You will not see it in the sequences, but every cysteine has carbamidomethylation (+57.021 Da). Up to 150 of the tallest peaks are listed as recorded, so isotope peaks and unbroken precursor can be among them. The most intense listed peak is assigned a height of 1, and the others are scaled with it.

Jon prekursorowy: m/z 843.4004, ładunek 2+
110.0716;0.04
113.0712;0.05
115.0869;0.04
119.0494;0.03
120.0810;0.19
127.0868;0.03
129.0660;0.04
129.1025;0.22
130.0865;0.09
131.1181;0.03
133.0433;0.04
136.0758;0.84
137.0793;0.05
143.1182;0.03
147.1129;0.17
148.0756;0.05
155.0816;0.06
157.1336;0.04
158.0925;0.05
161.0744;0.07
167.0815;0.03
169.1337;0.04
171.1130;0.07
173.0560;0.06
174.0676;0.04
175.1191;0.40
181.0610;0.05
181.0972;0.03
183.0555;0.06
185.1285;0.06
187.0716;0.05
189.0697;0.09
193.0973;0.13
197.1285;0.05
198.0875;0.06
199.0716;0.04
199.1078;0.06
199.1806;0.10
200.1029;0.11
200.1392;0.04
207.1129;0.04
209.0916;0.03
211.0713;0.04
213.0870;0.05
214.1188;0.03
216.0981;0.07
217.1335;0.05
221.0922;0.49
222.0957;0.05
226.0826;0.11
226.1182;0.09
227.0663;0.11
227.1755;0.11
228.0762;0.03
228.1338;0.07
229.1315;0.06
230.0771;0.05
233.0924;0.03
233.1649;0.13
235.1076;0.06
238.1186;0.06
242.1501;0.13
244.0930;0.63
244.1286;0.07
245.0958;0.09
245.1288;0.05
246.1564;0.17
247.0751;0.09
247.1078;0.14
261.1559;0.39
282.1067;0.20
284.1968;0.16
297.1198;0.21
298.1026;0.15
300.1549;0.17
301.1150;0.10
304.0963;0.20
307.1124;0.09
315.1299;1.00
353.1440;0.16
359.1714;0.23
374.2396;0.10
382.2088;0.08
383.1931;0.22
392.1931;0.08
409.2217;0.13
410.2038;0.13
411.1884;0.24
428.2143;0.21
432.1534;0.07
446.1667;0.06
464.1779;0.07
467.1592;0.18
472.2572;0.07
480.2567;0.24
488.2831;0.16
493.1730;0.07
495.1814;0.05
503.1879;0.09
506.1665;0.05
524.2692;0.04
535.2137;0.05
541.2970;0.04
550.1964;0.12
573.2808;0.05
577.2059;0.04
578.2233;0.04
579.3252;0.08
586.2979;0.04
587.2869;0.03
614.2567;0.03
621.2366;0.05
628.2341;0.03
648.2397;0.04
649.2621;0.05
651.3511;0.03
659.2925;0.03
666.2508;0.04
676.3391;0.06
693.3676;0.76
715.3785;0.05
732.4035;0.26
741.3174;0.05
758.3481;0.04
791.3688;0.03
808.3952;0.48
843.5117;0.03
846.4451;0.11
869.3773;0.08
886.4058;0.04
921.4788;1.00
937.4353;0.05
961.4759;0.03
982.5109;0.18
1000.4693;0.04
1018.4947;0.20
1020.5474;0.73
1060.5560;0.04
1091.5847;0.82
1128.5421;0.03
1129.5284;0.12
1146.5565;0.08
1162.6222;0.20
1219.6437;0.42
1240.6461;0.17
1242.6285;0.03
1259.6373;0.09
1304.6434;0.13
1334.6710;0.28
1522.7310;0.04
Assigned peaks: 129.07: internal GA; 136.08: imm. Y; 137.08: imm. Y+i; 143.12: internal AV-CO; 158.09: y1-NH3; 161.07: internal GM-CO; 171.11: internal AV; 173.06: internal DG; 175.12: y1; 189.07: internal GM; 193.10: a2; 200.10: internal GAA; 207.11: internal AY-CO; 214.12: internal NV; 221.09: b2; 222.10: b2+i; 229.13: y2-NH3; 230.08: internal DN; 235.11: internal AY; 242.15: internal AAV; 244.09: internal DGA; 245.10: internal DGA+i; 246.16: y2; 247.08: internal MD; 284.20: internal AVL; 304.10: internal GMD; 315.13: internal DGAA; 392.19: y3-NH3; 409.22: y3; 467.16: b4; 480.26: y4; 506.17: b5-H2O; 577.21: b6-H2O; 579.33: y5; 648.24: b7-H2O; 666.25: b7; 676.34: y6-NH3; 693.37: y6; 791.37: y7-NH3; 808.40: y7; 921.48: y8; 1020.55: y9; 1091.58: y10; 1162.62: y11; 1219.64: y12; 1334.67: y13; 1522.73: y15
Sequence: YGMDGAAVLDNVAYAR, 99%
Formula: C73H112N20O24S | Calculated mass: 1684.7879 Da | Mass error: -1.0 ppm | Explained intensity: 55% | Neutral mass: 1684.786 Da | Order not fixed by the main ion series: none

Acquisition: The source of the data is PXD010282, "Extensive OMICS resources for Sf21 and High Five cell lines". Species listed for the study: Spodoptera frugiperda and Trichoplusia ni. Recorded for this sample: strain: Sf21; material: cells; extract: tryptic peptides, high pH reversed-phase prefractionated; method: MaxQuant Andromeda peak list, HCD FTMS. Proteins were subjected to digestion with trypsin. Note that fragments of known charge are reported as if singly charged.